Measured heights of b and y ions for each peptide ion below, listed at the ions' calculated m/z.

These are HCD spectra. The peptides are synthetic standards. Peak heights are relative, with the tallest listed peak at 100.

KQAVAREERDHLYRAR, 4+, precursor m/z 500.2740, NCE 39
110.071 22 immonium H
175.119 41 y1
246.156 7 y2
257.161 4 b2
339.706 4 y5^2
362.869 5 y8^3
395.211 1 b10^3
402.257 1 y3
405.883 32 y9^3
408.235 100 y6^2
456.749 4 b8^2
465.749 14 y7^2
524.610 5 y12^3
543.799 6 y8^2
557.633 9 y13^3
565.320 9 y4
581.312 56 y14^3
584.980 5 b14^3
592.313 17 b10^2
608.321 12 y9^2
623.998 84 y15^3
672.842 4 y10^2
678.405 4 y5
815.464 12 y6
912.490 4 b8
930.490 2 y7

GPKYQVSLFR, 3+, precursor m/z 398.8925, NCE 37
155.081 17 b2
175.119 51 y1
283.176 20 b3
287.653 2 b5^2
322.187 48 y2
435.271 38 y3
446.240 27 b4
522.303 100 y4
574.298 15 b5
621.372 13 y5
673.367 2 b6
749.430 3 y6
912.494 2 y7

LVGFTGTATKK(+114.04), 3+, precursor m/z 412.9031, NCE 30
213.160 81 b2
261.156 100 y1
270.181 12 b3
389.251 67 y2
490.298 61 y3
561.336 60 y4
662.383 78 y5
719.405 99 y6
820.452 61 y7

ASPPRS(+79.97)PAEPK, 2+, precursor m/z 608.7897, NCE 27
147.113 3 y1
159.076 4 b2
244.166 98 y2
373.208 7 y3
529.755 100 y9^2
541.298 27 y5
573.271 7 y10^2
676.281 10 b6
844.371 8 b8
961.450 8 y8
973.414 79 b9

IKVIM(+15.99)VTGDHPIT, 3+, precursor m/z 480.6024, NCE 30
120.066 63 y1
233.150 6 y2
242.186 22 b2
301.191 32 b5^2
330.202 39 y3
341.255 16 b3
370.682 6 y7^2
401.249 29 b7^2
454.339 15 b4
467.261 15 y4
555.802 12 b10^2
582.288 8 y5
601.374 47 b5
604.329 12 b11^2
639.310 91 y6
663.858 20 y12^2
700.443 18 b6
740.357 100 y7
839.426 32 y8
973.539 6 b9

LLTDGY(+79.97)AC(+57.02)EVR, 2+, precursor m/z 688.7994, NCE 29
175.119 11 y1
227.175 44 b2
274.187 11 y2
328.223 8 b3
403.230 6 y3
443.250 1 b4
467.678 8 y7^2
525.192 9 y8^2
563.261 12 y4
575.715 32 y9^2
632.257 13 y10^2
634.298 22 y5
877.327 12 y6
934.349 54 y7
1049.376 46 y8
1150.423 100 y9
1263.508 5 y10

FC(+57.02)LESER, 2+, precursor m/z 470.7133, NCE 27
175.119 4 y1
304.162 2 y2
308.106 36 b2
391.194 13 y3
397.179 14 y6^2
421.190 3 b3
520.236 33 y4
633.320 100 y5
793.351 27 y6

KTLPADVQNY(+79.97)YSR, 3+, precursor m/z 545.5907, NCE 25
175.119 7 y1
230.150 2 b2
262.151 11 y2
313.679 5 b6^2
343.234 23 b3
363.213 6 b7^2
391.647 12 y5^2
425.214 23 y3
455.676 22 y6^2
484.264 7 b9^2
505.211 3 y7^2
511.324 9 b5
605.779 7 b10^2
626.351 100 b6
646.769 34 y10^2
668.244 31 y4
703.311 3 y11^2
725.419 35 b7
782.287 81 y5
853.478 10 b8
910.345 7 y6

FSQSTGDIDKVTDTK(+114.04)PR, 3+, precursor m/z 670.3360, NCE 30
175.119 2 y1
235.108 14 b2
272.172 13 y2
363.166 3 b3
416.220 2 y6^2
450.198 2 b4
514.310 6 y3
529.801 6 y8^2
587.315 7 y9^2
615.357 29 y4
643.857 10 y10^2
701.370 7 y11^2
729.881 32 y12^2
730.384 36 y5
780.405 44 y13^2
823.921 100 y14^2
831.432 50 y6
887.950 26 y15^2
930.500 26 y7
931.466 58 y16^2
951.405 1 b9
1058.595 8 y8
1079.500 1 b10
1173.622 9 y9
1286.706 2 y10
1458.755 1 y12

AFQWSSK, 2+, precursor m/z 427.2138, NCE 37
147.113 45 y1
219.113 21 b2
234.145 73 y2
321.177 100 y3
347.171 3 b3
507.256 57 y4
635.315 20 y5
782.383 9 y6

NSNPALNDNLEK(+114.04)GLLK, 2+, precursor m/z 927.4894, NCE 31
147.113 11 y1
202.082 34 b2
260.197 15 y2
316.125 30 b3
413.178 4 b4
430.302 18 y4
484.215 11 b5
597.299 10 b6
672.440 15 y5
769.930 100 y13^2
801.483 12 y6
826.952 15 y14^2
870.468 7 y15^2
914.567 4 y7
1028.610 12 y8
1143.637 19 y9
1257.680 45 y10
1370.764 21 y11
1441.801 6 y12
1538.854 30 y13